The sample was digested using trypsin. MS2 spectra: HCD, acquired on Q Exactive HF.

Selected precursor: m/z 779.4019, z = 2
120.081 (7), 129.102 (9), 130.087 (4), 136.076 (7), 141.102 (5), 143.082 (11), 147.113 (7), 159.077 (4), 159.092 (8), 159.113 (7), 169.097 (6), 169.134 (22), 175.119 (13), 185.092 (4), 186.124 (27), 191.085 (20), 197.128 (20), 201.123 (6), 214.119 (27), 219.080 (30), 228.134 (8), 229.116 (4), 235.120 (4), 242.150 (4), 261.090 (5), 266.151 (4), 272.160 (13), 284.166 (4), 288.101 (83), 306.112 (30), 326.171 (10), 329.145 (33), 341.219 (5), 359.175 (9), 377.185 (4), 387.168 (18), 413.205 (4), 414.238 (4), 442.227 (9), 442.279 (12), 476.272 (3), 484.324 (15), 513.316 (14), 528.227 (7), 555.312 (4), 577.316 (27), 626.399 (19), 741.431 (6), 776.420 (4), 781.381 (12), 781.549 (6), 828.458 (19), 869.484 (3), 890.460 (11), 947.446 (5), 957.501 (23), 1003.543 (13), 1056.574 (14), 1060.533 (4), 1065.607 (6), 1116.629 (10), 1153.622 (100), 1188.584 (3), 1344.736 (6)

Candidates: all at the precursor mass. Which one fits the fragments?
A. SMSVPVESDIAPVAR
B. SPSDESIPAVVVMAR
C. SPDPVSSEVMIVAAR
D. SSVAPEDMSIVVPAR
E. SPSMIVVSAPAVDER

It's A: SMSVPVESDIAPVAR. Per candidate, the matched b and y ions number 12 for A, 3 for B, 2 for C, 3 for D and 2 for E.

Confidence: firm, 99%
Annotated peaks: 1153.622 [y11]; 288.101 [b3-H2O]; 306.112 [b3]; 219.080 [b2]; 577.316 [y11++]; 957.501 [y9]; 169.134 [internal VP-CO]; 191.085 [a2]; 197.128 [internal VP]; 828.458 [y8]; 626.399 [y6]; 387.168 [b4-H2O]; 1056.574 [y10]; 513.316 [y5]; 175.119 [y1]; 442.279 [y4]; 326.171 [internal PVE]; 528.227 [internal PVESD]; 741.431 [y7]; 201.123 [internal VE-CO]; 169.097 [internal AP]; 141.102 [internal AP-CO]; 229.116 [internal VE]; 413.205 [internal PVES]